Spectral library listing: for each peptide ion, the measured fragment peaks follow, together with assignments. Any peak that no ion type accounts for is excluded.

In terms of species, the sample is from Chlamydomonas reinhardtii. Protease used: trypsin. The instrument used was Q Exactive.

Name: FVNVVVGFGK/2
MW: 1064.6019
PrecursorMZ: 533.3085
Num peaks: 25
84.081 1 immonium K-NH3
87.056 3 immonium N
120.081 100 immonium F
129.102 4 y1-H2O
147.113 3 y1
171.149 2 int(VV-CO)
186.124 13 y2-H2O
199.144 2 int(VV)
204.134 11 y2
214.118 10 int(VN)
219.149 76 a2
247.144 18 b2
256.165 2 int(VVG)
313.187 10 int(VNV)
333.190 1 a3
351.201 5 y3
361.187 14 b3
408.224 18 y4
412.254 2 int(VNVV)
432.261 2 a4
460.256 3 b4
507.293 14 y5
606.362 16 y6
705.432 6 y7
819.474 15 y8
Confidence: 99%

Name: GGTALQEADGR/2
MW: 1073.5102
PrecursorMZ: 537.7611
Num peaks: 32
84.045 8 immonium E-H2O
86.097 40 immonium L/I
87.056 13 a2
101.072 12 immonium Q
112.087 5 immonium R-NH3
115.050 25 b2
155.082 6 int(TA-H2O)
157.134 21 int(AL-CO)
158.091 6 y1-NH3
173.092 12 int(TA)
175.119 30 y1
185.129 18 int(AL)
188.103 9 a3
198.088 57 b3-H2O
215.114 16 y2-NH3
216.098 48 b3
232.140 100 y2
242.150 8 int(LQ)
259.141 13 a4
269.125 74 b4-H2O
287.134 39 b4
347.167 10 y3
372.223 7 a5
382.207 24 b5-H2O
400.220 13 b5
418.202 29 y4
547.240 30 y5
657.298 14 y6-H2O
658.282 32 y6-NH3
675.301 69 y6
788.391 60 y7
859.422 15 y8
Confidence: 99%

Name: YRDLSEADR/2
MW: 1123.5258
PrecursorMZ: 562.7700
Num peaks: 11
112.087 13 immonium R-NH3
136.076 35 immonium Y
158.092 12 y1-NH3
175.119 100 y1
303.146 19 b2-NH3
361.183 17 y3
435.198 10 b3
690.338 17 y6
764.345 17 b6
805.374 15 y7
950.427 20 b8
Confidence: 99%

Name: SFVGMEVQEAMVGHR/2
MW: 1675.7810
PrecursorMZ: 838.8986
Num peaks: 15
161.075 13 int(GM-CO)
175.119 20 y1
189.070 14 int(GM)
207.112 85 a2
235.107 100 b2
318.112 23 int(GME)
369.200 40 y3
373.189 20 b4-H2O
504.231 17 b5-H2O
670.348 40 y6
799.384 28 y7
927.446 55 y8
1026.522 58 y9
1155.564 41 y10
1343.613 35 y12
Confidence: 99%